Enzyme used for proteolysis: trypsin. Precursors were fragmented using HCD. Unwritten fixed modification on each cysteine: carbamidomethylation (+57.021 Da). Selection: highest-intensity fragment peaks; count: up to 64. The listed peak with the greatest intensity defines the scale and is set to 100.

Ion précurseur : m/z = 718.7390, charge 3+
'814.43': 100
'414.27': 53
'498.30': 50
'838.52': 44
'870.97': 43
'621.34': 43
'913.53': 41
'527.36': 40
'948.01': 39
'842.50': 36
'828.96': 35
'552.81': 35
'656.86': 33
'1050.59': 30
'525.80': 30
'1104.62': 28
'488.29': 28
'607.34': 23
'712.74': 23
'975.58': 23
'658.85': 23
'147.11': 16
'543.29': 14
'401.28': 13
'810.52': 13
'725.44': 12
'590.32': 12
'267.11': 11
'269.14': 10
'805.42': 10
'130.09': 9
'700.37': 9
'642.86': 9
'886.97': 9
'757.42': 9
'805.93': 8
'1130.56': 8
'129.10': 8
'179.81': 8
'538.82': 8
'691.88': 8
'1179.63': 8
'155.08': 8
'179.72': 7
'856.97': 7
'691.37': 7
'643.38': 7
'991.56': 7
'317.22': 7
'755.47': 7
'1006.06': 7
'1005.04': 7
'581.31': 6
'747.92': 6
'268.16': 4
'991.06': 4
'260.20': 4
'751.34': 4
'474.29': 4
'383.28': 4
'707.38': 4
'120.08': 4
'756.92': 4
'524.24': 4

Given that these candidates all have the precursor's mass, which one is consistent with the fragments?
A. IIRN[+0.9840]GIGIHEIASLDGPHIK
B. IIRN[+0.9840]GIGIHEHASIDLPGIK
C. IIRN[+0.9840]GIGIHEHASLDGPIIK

B fits best.

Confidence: secure
Peak identities:
  147.11 y(1)
  260.20 y(2)
  317.22 y(3)
  414.27 y(4)
  527.36 y(5)
  755.47 y(7)
  842.50 y(8)
  913.53 y(9)
  1050.59 y(10)
  525.80 y(10)(2+)
  1179.63 y(11)
  590.32 y(11)(2+)
  658.85 y(12)(2+)
  828.96 y(16)(2+)
  383.28 b(3)
  498.30 b(4)
  838.52 b(8)
  975.58 b(9)
  488.29 b(9)(2+)
  1104.62 b(10)
  552.81 b(10)(2+)
  621.34 b(11)(2+)
  656.86 b(12)(2+)
  700.37 b(13)(2+)
  756.92 b(14)(2+)
  814.43 b(15)(2+)
  870.97 b(16)(2+)
  948.01 b(18)(2+)
  129.10 y(1)-H2O
  130.09 y(1)-NH3
  581.31 y(11)-H2O(2+)
  691.37 b(13)-H2O(2+)
  747.92 b(14)-H2O(2+)
  805.42 b(15)-H2O(2+)
  810.52 a(8)
  712.74 parent-H2O(3+)
  155.08 int. PG
  267.11 int. HE
  268.16 int. LPG